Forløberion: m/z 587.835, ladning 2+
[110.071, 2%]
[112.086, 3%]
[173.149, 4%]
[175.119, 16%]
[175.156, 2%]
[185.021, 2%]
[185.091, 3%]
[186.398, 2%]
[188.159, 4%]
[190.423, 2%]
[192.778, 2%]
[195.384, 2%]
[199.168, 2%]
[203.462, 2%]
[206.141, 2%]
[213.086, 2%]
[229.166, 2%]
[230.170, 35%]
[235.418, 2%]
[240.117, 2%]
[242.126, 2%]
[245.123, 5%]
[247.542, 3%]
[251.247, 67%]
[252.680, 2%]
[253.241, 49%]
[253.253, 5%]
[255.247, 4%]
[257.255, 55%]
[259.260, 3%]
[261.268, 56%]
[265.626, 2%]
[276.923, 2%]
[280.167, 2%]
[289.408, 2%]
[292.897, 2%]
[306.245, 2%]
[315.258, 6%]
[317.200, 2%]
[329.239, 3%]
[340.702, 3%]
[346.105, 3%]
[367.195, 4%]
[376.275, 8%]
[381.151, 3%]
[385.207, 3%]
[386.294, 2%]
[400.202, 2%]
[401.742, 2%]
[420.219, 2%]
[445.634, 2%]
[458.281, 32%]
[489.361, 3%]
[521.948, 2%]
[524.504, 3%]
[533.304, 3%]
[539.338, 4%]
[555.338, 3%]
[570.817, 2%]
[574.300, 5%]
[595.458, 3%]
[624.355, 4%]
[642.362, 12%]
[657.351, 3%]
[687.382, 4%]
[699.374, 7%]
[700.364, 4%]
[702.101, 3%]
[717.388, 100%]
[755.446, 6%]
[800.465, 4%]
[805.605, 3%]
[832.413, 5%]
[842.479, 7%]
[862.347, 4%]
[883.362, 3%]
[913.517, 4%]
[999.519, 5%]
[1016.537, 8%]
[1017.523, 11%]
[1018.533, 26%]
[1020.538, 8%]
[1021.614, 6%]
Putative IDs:
1. (tmt)-LDPSLSASR | 0.99
Modified residues: a TMT 6/10/11-plex tag on the N-terminus | Molecular formula: C47[13C]4H88N13[15N]O17 | Share of listed intensity explained: 37% | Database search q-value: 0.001 | Protein match: Spectrin alpha (MGAL_10B045158, A0A8B6D810) | Position in protein: 1039-1047 | Precursor neutral mass: 1173.655 Da
Labelled peaks:
imm(R-NH3) 112.09
y1 175.12
tag ion 230.17
y2-NH3 245.12
a1 315.26
internal-PSLS 385.21
y4 420.22
b2 458.28
y5 533.30
b3 555.34
b4-H2O 624.36
b4 642.36
y7-H2O 699.37
y7-NH3 700.36
y7 717.39
b5 755.45
y8 832.41
b6 842.48
b7 913.52

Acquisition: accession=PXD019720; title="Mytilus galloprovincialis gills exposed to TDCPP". The sample was sourced from Mytilus galloprovincialis. The sample: run type: fraction series; material: gills; mixed conditions: control, solvent control (acetone) and TDCPP 10 µg/L at 7 and 28 days; extract: high pH reversed-phase peptide fraction; fraction: fraction 4. Proteins were subjected to digestion with trypsin. Instrument | LTQ Orbitrap Elite.